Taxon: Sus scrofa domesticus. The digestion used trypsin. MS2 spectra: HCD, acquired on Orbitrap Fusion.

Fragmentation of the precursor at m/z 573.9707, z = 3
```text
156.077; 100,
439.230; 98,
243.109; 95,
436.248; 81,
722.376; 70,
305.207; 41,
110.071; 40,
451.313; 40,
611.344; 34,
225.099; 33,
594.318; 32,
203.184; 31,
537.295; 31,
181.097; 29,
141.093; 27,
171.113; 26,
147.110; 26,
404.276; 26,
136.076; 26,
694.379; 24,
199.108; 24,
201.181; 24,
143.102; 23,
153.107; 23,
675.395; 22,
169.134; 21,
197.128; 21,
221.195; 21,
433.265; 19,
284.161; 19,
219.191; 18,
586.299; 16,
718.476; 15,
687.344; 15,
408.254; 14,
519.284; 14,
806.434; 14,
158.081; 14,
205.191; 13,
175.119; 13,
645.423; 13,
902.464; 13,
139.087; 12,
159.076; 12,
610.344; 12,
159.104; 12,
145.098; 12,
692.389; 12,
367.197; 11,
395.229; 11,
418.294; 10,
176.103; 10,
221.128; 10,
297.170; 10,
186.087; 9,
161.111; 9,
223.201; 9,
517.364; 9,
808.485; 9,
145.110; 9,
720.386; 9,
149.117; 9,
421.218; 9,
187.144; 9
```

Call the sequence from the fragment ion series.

The neutral mass is 1718.890 Da for the 3+ precursor at m/z 573.9707.

For the y series, read from the C-terminus and start from water plus a proton (19.018):
y1 156.077: +137.059 = H
y2 243.109: +87.032 = S
y4 439.230: +196.121 = possibly P + V
y5 586.299: +147.069 = F
y6 687.344: +101.045 = T
From the end of the y ladder to the whole peptide (MH+): 1032.55 = an unresolved gap

b-ion ladder, read starting at the N-terminus, from a single proton (1.007):
b1 436.248: +435.241 = M with the terminal +304.21
b2 537.295: +101.047 = T
b3 594.318: +57.023 = G
b4 722.376: +128.058 = Q

The complement of y 687.344 lies 311.18 from b 722.376: an unresolved gap

From these steps alone: (+304.21)-MTGQ[311.18 Da]TF[196.121 Da]SH.

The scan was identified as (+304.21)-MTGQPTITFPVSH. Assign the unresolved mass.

PTI accounts for the 311.18 gap (calc. 311.185).
PV accounts for the 196.121 gap (calc. 196.121).
Calculated mass 1718.897 Da; observed 1718.890 Da.

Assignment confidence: firm
Fragment matches: 110.071 H immonium | 156.077 y1+ | 159.076 int(TG) | 169.134 int(PV-CO) | 171.113 int(PT-CO) | 181.097 int(PT-H2O) | 186.087 int(GQ) | 197.128 int(PV) | 199.108 int(PT) | 225.099 y2-H2O+ | 243.109 y2+ | 284.161 int(PVS) | 408.254 a1+ | 421.218 y4-H2O+ | 436.248 b1+ | 439.230 y4+ | 519.284 b2-H2O+ | 537.295 b2+ | 586.299 y5+ | 594.318 b3+ | 687.344 y6+ | 694.379 a4+ | 722.376 b4+ | 902.464 b6-H2O+